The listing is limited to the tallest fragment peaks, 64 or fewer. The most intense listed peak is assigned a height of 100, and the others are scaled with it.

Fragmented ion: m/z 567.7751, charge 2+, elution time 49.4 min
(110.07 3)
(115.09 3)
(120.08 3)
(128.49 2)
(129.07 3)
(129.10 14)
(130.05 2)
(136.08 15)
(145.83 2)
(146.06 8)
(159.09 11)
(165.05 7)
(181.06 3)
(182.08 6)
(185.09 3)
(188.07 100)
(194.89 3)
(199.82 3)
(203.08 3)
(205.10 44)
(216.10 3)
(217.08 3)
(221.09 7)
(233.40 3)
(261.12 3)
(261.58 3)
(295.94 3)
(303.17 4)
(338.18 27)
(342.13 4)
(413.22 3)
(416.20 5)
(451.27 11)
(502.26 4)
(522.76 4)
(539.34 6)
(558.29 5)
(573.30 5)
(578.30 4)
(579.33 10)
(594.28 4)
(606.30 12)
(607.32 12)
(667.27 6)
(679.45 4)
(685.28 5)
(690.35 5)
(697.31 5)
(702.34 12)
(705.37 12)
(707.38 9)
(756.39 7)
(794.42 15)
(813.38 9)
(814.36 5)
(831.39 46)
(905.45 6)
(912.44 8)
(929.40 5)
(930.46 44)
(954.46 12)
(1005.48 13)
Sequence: SSKQAAEEVW
Match confidence: very strong, 99%
Molecular formula: C49H75N13O18
Theoretical neutral mass: 1133.5353 Da
Mass error: +0.3 ppm
Bonds covered: 6 of 9
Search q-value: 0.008
Species: Homo sapiens
Neutral mass: 1133.536 Da
Peaks accounted for:
m/z 205.10: y1
m/z 303.17: b3
m/z 502.26: b5
m/z 573.30: b6
m/z 702.34: b7
m/z 831.39: b8
m/z 416.20: b8^2
m/z 930.46: b9
m/z 413.22: b4-H2O
m/z 813.38: b8-H2O
m/z 814.36: b8-NH3
m/z 912.44: b9-H2O
m/z 159.09: immonium W

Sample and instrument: The sample originates from Homo sapiens. Conditions of this sample: material: primary tumor tissue (colon); clinical group: colorectal adenocarcinoma; extract: HLA class I peptides (W6/32 immunoprecipitation). No protease was used to prepare these peptides. Spectra were acquired on Orbitrap Ascend.